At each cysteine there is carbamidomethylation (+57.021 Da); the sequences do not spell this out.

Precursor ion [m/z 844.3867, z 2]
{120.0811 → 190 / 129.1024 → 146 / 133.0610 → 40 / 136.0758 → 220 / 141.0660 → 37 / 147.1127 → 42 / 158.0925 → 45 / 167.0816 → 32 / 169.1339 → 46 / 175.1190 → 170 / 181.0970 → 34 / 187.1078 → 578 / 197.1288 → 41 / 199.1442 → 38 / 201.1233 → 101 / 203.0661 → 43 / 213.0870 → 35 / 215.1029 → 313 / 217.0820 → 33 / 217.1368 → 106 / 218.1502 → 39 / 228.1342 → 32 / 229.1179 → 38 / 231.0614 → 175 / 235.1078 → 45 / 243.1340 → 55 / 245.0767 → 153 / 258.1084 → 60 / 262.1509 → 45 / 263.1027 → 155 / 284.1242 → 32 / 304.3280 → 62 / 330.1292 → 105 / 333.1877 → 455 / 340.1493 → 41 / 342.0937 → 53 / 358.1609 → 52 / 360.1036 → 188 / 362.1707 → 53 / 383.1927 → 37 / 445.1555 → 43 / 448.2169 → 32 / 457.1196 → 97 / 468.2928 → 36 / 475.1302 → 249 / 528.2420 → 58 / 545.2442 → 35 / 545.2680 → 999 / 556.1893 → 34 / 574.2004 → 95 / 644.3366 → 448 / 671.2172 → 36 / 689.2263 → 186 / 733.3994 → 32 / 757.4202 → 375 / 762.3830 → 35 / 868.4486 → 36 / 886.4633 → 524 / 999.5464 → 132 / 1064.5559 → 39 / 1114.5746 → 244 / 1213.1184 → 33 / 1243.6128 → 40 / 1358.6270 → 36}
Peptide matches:
  DVDDEDIEIVPDASR [high]
Modifications: none
Elemental formula: C69H110N18O31
Precursor error: +0.2 ppm
Backbone bonds with an ion: 13 of 14
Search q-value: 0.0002
Peak identities:
175.12	y1
262.15	y2
333.19	y3
448.22	y4
545.27	y5
644.34	y6
757.42	y7
886.46	y8
999.55	y9
1114.57	y10
1243.61	y11
215.10	b2
330.13	b3
445.16	b4
574.20	b5
689.23	b6
158.09	y1-NH3
528.24	y5-NH3
868.45	y8-H2O
556.19	b5-H2O
671.22	b6-H2O
187.11	a2
169.13	int. VP-CO
197.13	int. VP
201.12	int. DI-CO
203.07	int. DD-CO
213.09	int. PD
217.08	int. DE-CO
229.12	int. DI
231.06	int. DD
243.13	int. IE
245.08	int. DE
284.12	int. PDA
340.15	int. EDI-H2O
342.09	int. DDE-H2O
358.16	int. EDI
360.10	int. DDE
383.19	int. VPDA
475.13	int. DDED

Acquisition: Protein cleavage by trypsin. MS/MS acquired on Q Exactive.